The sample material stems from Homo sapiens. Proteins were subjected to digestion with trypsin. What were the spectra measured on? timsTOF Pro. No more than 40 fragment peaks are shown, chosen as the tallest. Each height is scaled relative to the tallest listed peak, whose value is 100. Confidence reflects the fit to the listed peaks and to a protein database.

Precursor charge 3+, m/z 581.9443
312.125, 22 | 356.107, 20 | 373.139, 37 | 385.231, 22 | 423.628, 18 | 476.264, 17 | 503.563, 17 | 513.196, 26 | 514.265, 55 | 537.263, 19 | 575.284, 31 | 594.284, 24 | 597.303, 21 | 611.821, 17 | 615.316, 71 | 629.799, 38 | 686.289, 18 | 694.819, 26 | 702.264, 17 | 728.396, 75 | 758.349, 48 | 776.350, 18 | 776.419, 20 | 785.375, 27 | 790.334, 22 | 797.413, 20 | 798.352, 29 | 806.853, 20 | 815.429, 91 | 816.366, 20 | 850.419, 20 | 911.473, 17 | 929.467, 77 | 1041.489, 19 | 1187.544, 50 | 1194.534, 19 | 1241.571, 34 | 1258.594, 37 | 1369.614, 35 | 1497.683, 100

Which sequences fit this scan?
IDQEAEENSLTETHK
Confidence: confident

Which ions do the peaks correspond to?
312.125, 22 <unassigned> | 356.107, 20 <unassigned> | 373.139, 37 <internal DQE> | 385.231, 22 <unassigned> | 423.628, 18 <unassigned> | 476.264, 17 <unassigned> | 503.563, 17 <unassigned> | 513.196, 26 <unassigned> | 514.265, 55 <y4> | 537.263, 19 <unassigned> | 575.284, 31 <unassigned> | 594.284, 24 <y10++> | 597.303, 21 <y5-H2O> | 611.821, 17 <unassigned> | 615.316, 71 <y5> | 629.799, 38 <y11++> | 686.289, 18 <b6> | 694.819, 26 <unassigned> | 702.264, 17 <unassigned> | 728.396, 75 <y6> | 758.349, 48 <y13++> | 776.350, 18 <unassigned> | 776.419, 20 <unassigned> | 785.375, 27 <unassigned> | 790.334, 22 <b14-H2O++> | 797.413, 20 <y7-H2O> | 798.352, 29 <unassigned> | 806.853, 20 <y14-H2O++> | 815.429, 91 <y7> | 816.366, 20 <unassigned> | 850.419, 20 <unassigned> | 911.473, 17 <y8-H2O> | 929.467, 77 <y8> | 1041.489, 19 <y9-NH3> | 1187.544, 50 <y10> | 1194.534, 19 <unassigned> | 1241.571, 34 <y11-NH3> | 1258.594, 37 <y11> | 1369.614, 35 <y12-H2O> | 1497.683, 100 <y13-H2O>

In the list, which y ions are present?
y4, y5, y6, y7, y8, y10, y11 and y13.

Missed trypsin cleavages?
It has none.

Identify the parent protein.
Formin-2 (FMN2, Q9NZ56), residues 1622 to 1636.

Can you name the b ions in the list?
b6.